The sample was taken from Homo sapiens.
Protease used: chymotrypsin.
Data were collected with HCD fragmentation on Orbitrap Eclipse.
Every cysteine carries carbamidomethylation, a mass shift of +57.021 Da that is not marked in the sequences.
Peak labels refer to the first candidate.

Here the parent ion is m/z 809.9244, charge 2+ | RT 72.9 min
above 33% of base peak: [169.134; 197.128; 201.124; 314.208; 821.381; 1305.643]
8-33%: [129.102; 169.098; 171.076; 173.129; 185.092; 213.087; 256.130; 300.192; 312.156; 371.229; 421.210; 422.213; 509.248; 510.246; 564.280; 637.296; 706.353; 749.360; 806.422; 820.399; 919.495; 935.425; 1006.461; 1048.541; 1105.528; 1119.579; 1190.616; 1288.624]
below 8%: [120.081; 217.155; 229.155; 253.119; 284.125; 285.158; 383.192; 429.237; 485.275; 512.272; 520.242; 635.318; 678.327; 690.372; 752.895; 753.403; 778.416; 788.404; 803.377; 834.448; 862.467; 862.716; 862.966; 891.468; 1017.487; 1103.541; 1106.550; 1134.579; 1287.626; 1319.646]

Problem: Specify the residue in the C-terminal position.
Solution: That is valine (V).

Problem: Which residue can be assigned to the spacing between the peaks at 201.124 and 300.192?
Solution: Observed 99.068, residue mass 99.068, matched to valine (V).

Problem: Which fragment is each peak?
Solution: 217.155 (y(2)+ +VV); 314.208 (y(3)+ +P); 429.237 (y(4)+ +D); 1134.579 (y(11)+); 201.124 (b(2)+ +SL); 300.192 (b(3)+ +V); 371.229 (b(4)+ +A); 485.275 (b(5)+ +N); 806.422 (b(8)+ +PSH); 919.495 (b(9)+ +L); 1048.541 (b(10)+ +E); 1119.579 (b(11)+ +A); 1190.616 (b(12)+ +A); 1305.643 (b(13)+ +D); 788.404 (b(8)-H2O+); 1287.626 (b(13)-H2O+); 1288.624 (b(13)-NH3+); 173.129 (a(2)+); 778.416 (a(8)+); 169.134 (internal PV-CO); 185.092 (internal PS); 197.128 (internal PV); 213.087 (internal DP); 284.125 (internal ADP); 285.158 (internal VAN); 312.156 (internal DPV); 383.192 (internal ADPV); 564.280 (internal PSHLE); 635.318 (internal PSHLEA)

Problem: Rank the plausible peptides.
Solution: SLVANPSHLEAADPVV - 99%

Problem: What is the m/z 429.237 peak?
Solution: m/z 429.237 = y(4)+; the last 4 residues (DPVV), charge 1+.

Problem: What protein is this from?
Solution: 2-oxoglutarate dehydrogenase complex component E1 (OGDH, Q02218), residues 369 to 384.

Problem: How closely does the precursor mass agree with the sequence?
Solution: The deviation from the calculated m/z of 809.9254 is -1.2 ppm.

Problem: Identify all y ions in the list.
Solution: y2, y3, y4 and y11.